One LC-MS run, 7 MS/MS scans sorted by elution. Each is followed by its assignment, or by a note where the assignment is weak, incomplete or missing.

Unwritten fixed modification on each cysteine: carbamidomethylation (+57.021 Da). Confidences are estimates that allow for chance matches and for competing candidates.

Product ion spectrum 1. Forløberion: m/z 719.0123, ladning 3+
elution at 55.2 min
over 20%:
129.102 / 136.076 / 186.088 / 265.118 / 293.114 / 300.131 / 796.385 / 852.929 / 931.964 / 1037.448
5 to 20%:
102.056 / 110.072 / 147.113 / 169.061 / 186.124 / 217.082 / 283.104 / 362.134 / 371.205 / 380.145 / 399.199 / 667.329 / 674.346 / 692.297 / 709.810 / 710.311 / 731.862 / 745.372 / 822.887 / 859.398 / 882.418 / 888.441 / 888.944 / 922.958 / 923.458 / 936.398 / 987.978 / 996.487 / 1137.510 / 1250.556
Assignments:
immonium E 102.056
immonium H 110.072
y1-H2O 129.102
immonium Y 136.076
y1 147.113
internal ES 217.082
a2 265.118
b2 293.114
b3-H2O 362.134
b3 380.145
y11^2 674.346
y12^2 731.862
y6 745.372
y13^2 796.385
y14^2 852.929
y7 882.418
y15^2 888.441
y15^2+i 888.944
y16-H2O^2 922.958
y16-NH3^2 923.458
y16^2 931.964
y17-NH3^2 987.978
y17^2 996.487
Putative peptide: YESALEDLHSKHHCSTLK
Probability correct: 99%
Modified residues: only the fixed ones; Species: Homo sapiens; Stretches of unproven order: L8-K11, H13-L17

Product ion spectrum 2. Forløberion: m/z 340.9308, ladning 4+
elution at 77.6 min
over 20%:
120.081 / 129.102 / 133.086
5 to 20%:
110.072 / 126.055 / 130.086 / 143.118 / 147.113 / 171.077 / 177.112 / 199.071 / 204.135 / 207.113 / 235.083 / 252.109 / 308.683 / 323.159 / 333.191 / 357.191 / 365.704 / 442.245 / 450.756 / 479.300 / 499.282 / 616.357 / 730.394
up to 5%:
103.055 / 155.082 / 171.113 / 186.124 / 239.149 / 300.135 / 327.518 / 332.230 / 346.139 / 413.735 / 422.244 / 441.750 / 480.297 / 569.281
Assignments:
immonium H 110.072
immonium F 120.081
y1-H2O 129.102
y1-NH3 130.086
internal GL-CO 143.118
y1 147.113
internal PG 155.082
internal GL 171.113
y2-H2O 186.124
b2-H2O 199.071
y2 204.135
internal NH 252.109
y5^2 308.683
y3 332.230
y9^3 333.191
b3-H2O 346.139
y6-NH3^2 357.191
y6^2 365.704
y7-NH3^2 413.735
y7^2 422.244
y8-NH3^2 442.245
y8^2 450.756
y4 479.300
y9^2 499.282
y5 616.357
y6 730.394
Putative peptide: ESFPGLNHFKGK
Probability correct: 99%
Modified residues: none; Species: Homo sapiens; Stretches of unproven order: E1-F3

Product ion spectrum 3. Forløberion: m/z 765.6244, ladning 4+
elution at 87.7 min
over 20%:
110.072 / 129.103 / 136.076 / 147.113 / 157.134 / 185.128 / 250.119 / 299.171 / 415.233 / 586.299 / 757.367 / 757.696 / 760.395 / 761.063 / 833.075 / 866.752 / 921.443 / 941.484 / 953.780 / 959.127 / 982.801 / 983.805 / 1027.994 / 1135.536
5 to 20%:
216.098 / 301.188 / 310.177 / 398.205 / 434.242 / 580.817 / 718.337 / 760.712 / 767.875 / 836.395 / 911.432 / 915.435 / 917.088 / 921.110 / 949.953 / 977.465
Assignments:
immonium H 110.072
y1-H2O 129.103
immonium Y 136.076
y1 147.113
a2 157.134
b2 185.128
internal TN 216.098
b3 299.171
y9^2 580.817
y19^3 757.367
y19^3+i 757.696
y21^3 833.075
y22^3 866.752
y23^3 921.110
y15^2 949.953
y24^3 959.127
y25^3 982.801
y17^2 1027.994
y19^2 1135.536
Putative peptide: LANYTNLSQGVVEHEEDEESRRREAK
Probability correct: 90%
Modified residues: none; Species: Homo sapiens; Stretches of unproven order: N6-L7, S8-Q9, G10-V11, V12-D17, E18-A25

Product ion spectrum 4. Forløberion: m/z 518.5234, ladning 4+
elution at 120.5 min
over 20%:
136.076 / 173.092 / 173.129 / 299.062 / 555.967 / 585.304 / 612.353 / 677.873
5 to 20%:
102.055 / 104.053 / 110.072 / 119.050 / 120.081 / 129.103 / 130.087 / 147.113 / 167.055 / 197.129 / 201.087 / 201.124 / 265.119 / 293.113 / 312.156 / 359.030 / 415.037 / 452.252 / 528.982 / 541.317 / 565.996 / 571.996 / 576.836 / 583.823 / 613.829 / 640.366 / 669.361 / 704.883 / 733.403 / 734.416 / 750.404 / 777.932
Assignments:
immonium E 102.055
immonium M 104.053
immonium H 110.072
y1-H2O 129.103
y1-NH3 130.087
immonium Y 136.076
y1 147.113
internal SL-CO 173.129
a2 197.129
internal SL 201.124
internal YE-CO 265.119
internal YE 293.113
y12^3 452.252
y9^2 541.317
y10^2 576.836
y11^2 612.353
y12-NH3^2 669.361
y12^2 677.873
y13^2 734.416
y14^2 777.932
Putative peptide: (pyro)-QLYESLMAAHASRDRVIK
Probability correct: 90%
Modified residues: cyclisation to pyroglutamate on the N-terminus; Species: Homo sapiens; Stretches of unproven order: Q1-E4, H10-I17

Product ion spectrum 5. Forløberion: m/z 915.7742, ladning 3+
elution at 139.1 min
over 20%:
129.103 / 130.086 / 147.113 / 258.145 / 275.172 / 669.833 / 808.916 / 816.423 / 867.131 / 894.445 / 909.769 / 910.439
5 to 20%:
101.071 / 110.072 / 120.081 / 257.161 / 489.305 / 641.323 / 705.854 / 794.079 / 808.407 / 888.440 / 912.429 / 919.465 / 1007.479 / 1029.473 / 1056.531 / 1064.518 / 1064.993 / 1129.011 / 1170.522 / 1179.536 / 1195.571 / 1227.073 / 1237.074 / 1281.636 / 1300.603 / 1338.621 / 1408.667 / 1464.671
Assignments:
immonium Q 101.071
immonium H 110.072
immonium F 120.081
y1-H2O 129.103
y1-NH3 130.086
y1 147.113
y2-H2O 257.161
y2-NH3 258.145
y2 275.172
y4 489.305
y11^2 641.323
y12^2 669.833
parent-CH4SO^3 894.445
parent-H2O^3 909.769
y8 919.465
b8 1007.479
y9 1056.531
b9 1064.518
b21^2 1129.011
b22-H2O^2 1170.522
b22^2 1179.536
b23-H2O^2 1227.073
y11 1281.636
b14 1464.671
Putative peptide: (ac)-M(ox)NFLRGVMGGQSAGPQHTEAETIQK
Probability correct: 50%
Runners-up: (ac)-MNFLRGVM(ox)GGQSAGPQHTEAETIQK (confidence 40%)
Same sequence; the site is what is uncertain.
Species: Homo sapiens

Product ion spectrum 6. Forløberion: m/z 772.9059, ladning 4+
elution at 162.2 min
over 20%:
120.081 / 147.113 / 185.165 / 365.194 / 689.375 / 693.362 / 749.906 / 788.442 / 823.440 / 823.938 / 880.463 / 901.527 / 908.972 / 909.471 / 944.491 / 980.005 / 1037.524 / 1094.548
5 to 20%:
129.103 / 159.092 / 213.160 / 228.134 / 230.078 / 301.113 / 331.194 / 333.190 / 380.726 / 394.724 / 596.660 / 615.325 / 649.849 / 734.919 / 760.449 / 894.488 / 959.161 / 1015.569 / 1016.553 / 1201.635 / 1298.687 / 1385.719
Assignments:
immonium F 120.081
y1-H2O 129.103
y1 147.113
immonium W 159.092
internal IV-CO 185.165
internal IV 213.160
b3 228.134
internal NN(deam) 230.078
internal NN(deam)A 301.113
y2 333.190
b4 365.194
b8^2 394.724
y5 615.325
y11^2 649.849
b7 689.375
y12^2 693.362
y13^2 749.906
a8 760.449
b8 788.442
y14^2 823.440
y14^2+i 823.938
y15^2 880.463
b9 901.527
y16^2 908.972
y16^2+i 909.471
b19^2 944.491
y18^2 980.005
b10 1015.569
y19^2 1037.524
y20^2 1094.548
b12 1201.635
y11 1298.687
y12 1385.719
Putative peptide: VAGHPNIVINN(deam)AAGNFISPTERLSPNAWK
Probability correct: 90%
Runners-up: VAGHPNIVIN(deam)NAAGNFISPTERLSPNAWK (confidence 10%)
Same sequence; the site is what is uncertain.
Modified residues: deamidation on N11; Species: Homo sapiens; Stretches of unproven order: V1-G3, P5-I7, T20-S24, P25-A27

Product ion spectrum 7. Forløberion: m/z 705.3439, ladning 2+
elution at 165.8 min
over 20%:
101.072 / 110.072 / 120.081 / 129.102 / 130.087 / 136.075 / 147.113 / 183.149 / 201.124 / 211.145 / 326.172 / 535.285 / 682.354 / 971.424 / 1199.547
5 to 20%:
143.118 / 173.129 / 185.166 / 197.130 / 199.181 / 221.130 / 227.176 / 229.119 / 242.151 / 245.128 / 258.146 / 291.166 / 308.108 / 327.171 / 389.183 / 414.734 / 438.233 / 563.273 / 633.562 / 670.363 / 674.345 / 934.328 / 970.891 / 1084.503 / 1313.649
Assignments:
immonium F 120.081
y1-H2O 129.102
y1-NH3 130.087
y1 147.113
a2 183.149
internal LD-CO 201.124
b2 211.145
internal LD 229.119
internal FP 245.128
y3 291.166
b3 326.172
internal PFGS 389.183
y4 438.233
y5 535.285
y6 682.354
y8 971.424
y9 1084.503
y10 1199.547
Putative peptide: PLDICEFPFGSK
Probability correct: 99%
Modified residues: only the fixed ones; Species: Homo sapiens; Stretches of unproven order: P1-L2, C5-E6, G10-S11

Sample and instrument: Origin (species): Homo sapiens. Recorded for this sample: method: Q Exactive, LC-MS/MS. The proteins had been digested by trypsin. The technique used to fragment the peptides was HCD.